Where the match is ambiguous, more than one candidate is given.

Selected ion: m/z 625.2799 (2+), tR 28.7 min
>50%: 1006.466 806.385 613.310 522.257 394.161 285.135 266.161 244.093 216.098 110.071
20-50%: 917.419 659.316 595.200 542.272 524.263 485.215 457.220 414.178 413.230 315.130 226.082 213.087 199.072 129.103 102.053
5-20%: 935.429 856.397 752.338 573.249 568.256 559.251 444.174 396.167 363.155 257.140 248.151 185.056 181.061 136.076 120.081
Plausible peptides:
1. NEAEFHKPDY | secure
Modifications: none; Elemental formula: C56H76N14O19; Theoretical neutral mass: 1248.5411 Da; Error: +3.3 ppm; Intensity explained: 78%; Residues the ladder does not order: P8-Y10
Assigned peaks:
110.07,imm(H)
120.08,imm(F)
136.08,imm(Y)
213.09,internal PD
216.10,a(2)
226.08,b(2)-H2O
244.09,b(2)
257.14,internal FH-CO
266.16,internal HK
285.14,internal FH
315.13,b(3)
394.16,y(3)
396.17,internal EFH-H2O
413.23,internal FHK
414.18,internal EFH
444.17,b(4)
485.22,internal AEFH
522.26,y(4)
542.27,internal EFHK
559.25,y(9)-H2O(2+)
568.26,y(9)(2+)
659.32,y(5)
806.39,y(6)
856.40,b(7)
917.42,y(7)-H2O
935.43,y(7)
1006.47,y(8)

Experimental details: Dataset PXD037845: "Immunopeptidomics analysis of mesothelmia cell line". The sample was prepared from Homo sapiens. Proteolytic digestion was not part of the sample preparation. Tandem mass spectra were obtained on Orbitrap Fusion.